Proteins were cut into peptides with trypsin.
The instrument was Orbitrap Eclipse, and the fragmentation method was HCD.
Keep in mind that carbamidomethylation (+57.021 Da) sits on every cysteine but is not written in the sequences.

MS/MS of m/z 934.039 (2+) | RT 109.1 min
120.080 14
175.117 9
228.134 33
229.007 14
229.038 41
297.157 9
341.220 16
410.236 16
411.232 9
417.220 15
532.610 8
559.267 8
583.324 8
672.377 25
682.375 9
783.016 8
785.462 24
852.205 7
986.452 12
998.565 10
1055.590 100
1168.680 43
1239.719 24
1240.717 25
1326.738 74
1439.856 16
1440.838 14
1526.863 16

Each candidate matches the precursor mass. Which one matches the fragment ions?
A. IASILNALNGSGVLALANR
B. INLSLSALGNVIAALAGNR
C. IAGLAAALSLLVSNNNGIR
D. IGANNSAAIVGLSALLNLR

B
Looking at matched b and y ions, we get 1 for A, 13 for B, 1 for C and 1 for D.

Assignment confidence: almost certain, 99%
Peak annotations: {"y1": 175.117, "b2": 228.134, "b3": 341.220, "b4-H2O": 410.236, "y4": 417.220, "y7": 672.377, "b7-NH3": 682.375, "y8": 785.462, "y10": 998.565, "y11": 1055.590, "y12": 1168.680, "y13": 1239.719, "y13 isotope": 1240.717, "y14": 1326.738, "y15": 1439.856, "y16": 1526.863}